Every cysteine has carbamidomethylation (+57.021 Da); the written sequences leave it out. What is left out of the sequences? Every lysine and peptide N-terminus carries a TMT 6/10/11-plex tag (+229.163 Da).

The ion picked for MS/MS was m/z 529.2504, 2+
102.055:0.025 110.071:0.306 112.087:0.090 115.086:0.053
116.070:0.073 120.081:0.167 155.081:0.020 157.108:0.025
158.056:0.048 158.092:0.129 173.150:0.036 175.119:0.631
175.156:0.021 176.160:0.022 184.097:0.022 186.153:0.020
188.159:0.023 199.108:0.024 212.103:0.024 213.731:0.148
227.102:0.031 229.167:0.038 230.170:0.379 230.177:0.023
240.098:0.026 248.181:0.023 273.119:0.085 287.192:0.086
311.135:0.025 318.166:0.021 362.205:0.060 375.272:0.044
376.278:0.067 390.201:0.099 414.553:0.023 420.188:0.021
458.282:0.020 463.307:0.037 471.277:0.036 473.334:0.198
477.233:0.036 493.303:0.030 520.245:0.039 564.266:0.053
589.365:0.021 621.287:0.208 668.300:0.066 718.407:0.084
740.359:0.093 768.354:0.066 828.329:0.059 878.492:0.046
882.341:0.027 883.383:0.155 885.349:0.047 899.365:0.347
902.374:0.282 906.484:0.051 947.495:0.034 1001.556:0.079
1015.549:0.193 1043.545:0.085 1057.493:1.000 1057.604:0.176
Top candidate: CSSGFDR (very strong)
Error: +0.1 ppm | Explained intensity: 52% | Neutral mass: 1056.486 Da
What each peak is: y_1 (175.119), y_6 (668.300), b_1 (390.201), b_2 (477.233), b_3 (564.266), b_4 (621.287), b_5 (768.354), b_6 (883.383), y_1-18 (157.108), y_1-17 (158.092), y_2-17 (273.119), y_3-17 (420.188), a_1 (362.205), a_5 (740.359), p-18^2 (520.245), p (1057.493), immonium R-17 (112.087), immonium F (120.081), tag ion (230.170)

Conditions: Organism of origin: Homo sapiens. Sample conditions: material: esophageal biopsy; multiplexed: Barrett's esophagus, paired adjacent normal and non-Barrett's control biopsies. The protein sample was treated with trypsin for digestion. The experiment used Q Exactive HF-X as its mass spectrometer. Fragments with a clear isotope pattern were recalculated as singly charged ions.